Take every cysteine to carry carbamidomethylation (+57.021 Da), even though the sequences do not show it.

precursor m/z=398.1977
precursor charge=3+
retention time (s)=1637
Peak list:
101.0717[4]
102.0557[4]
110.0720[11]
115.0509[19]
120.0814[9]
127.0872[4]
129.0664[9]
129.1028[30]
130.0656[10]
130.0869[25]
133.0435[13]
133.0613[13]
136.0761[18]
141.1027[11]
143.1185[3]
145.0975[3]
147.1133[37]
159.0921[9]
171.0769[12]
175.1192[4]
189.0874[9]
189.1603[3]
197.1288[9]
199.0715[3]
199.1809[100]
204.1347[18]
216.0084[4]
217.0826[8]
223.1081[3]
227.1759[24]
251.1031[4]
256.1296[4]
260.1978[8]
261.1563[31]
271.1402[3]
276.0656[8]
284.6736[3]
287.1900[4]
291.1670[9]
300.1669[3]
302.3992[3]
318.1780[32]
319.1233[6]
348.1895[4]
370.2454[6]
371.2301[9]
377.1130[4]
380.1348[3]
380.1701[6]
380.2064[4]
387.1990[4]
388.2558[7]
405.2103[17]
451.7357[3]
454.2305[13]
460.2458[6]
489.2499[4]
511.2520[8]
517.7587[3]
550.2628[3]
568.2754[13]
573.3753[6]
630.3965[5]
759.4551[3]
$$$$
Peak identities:
ion	m/z
imm(Q)	101.0717
y1-H2O+	129.1028
y1-NH3+	130.0869
imm(C(cam))	133.0435
y1+	147.1133
imm(W)	159.0921
a2+	189.0874
b2-H2O+	199.0715
b2+	217.0826
y2+	260.1978
y3-H2O+	370.2454
y3-NH3+	371.2301
b3+	377.1130
y3+	388.2558
y4+	630.3965
Putative IDs:
* TDCWK[+114.0429]QIK - high, 99%
Modifications: a diglycine remnant of ubiquitin on K5 | Molecular formula: C51H81N15O16S | Cleavages seen: 6 of 7 | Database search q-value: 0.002 | Taxon: Homo sapiens | Observed mass: 1191.571 Da | Residues whose order the peaks leave open: T1-D2

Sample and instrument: The sample material stems from Homo sapiens. Sample conditions: strain: U2OS; material: cells; treatment: MG132 (proteasome inhibitor); dose: 10 µM; time: 4 h; medium: DMEM with 10% fetal bovine serum; extract: diGly (K-ε-GG) antibody enrichment; fraction: pool P2. Digestion was done with trypsin. Instrument: Q Exactive (fragmentation by HCD).